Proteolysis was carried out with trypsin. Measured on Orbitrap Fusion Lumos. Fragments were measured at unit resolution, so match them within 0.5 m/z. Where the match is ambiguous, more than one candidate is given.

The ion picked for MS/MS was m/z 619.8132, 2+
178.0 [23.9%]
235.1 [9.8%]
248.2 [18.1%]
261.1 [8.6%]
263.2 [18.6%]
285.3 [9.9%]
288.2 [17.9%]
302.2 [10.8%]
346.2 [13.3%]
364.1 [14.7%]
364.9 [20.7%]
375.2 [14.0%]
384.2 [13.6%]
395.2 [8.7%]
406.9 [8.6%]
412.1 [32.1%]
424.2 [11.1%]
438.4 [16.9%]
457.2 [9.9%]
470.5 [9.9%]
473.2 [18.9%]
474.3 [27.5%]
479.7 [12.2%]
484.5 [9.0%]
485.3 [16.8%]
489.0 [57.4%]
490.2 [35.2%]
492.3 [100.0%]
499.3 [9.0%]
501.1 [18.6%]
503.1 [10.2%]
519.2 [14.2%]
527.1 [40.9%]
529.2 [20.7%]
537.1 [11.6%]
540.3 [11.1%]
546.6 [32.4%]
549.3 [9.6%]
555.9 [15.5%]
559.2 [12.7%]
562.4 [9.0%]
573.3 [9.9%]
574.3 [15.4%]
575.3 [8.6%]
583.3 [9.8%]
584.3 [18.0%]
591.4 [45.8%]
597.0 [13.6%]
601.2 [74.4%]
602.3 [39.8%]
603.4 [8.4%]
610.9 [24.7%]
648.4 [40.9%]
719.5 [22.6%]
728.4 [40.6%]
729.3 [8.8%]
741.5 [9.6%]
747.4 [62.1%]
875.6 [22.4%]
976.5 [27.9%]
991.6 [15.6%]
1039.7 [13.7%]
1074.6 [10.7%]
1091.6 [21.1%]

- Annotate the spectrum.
  248.2: y2
395.2: y3
492.3: y4
591.4: y5
728.4: y6
364.9: y6^2
875.6: y7
438.4: y7^2
976.5: y8
489.0: y8^2
1091.6: y9
546.6: y9^2
263.2: b2
364.1: b3
648.4: b5
747.4: b6
991.6: b8
474.3: y4-H2O
346.2: b3-H2O
235.1: a2
1074.6: b9-H2O or y9-NH3
610.9: precursor-H2O^2
729.3: y6 13C

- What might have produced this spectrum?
  FDTFHVPFTK [0.99]

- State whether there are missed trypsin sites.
  No site was missed.